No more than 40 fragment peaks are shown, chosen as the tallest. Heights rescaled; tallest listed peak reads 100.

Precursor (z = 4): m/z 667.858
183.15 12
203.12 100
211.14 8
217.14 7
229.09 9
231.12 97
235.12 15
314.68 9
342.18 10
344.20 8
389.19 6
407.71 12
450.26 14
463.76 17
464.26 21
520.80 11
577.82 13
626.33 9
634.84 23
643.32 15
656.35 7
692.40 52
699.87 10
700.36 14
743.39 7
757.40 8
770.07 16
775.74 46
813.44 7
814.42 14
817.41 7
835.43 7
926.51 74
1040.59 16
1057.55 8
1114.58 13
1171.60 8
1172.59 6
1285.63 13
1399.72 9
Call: VMLPPGHGPITGLINNMPHPFSTLK
P(correct): 90%
Modified residues: none
Intensity explained: 71%
Bonds covered: 10 of 24
Protein: FAS1 domain-containing protein (NEMVEDRAFT_v1g170371, A7SGF7)
Precursor neutral mass: 2667.403 Da
Fragment ions:
203.12 → a2
231.12 → b2
926.51 → y8
692.40 → y6
775.74 → y22+++
463.76 → y8++
643.32 → y11++
235.12 → internal PH
1285.63 → y11
1114.58 → y21++
183.15 → internal LP-CO
342.18 → internal INN
699.87 → y12++
229.09 → internal NN
211.14 → internal LP
344.20 → b3
1171.60 → y10
1057.55 → y9
743.39 → y21+++
813.44 → y23+++
835.43 → y15++
389.19 → internal PPGH

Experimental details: The origin of the sample is Nematostella vectensis. The protease here was trypsin. Mass spectrometer: Q Exactive. Fragmentation method: HCD.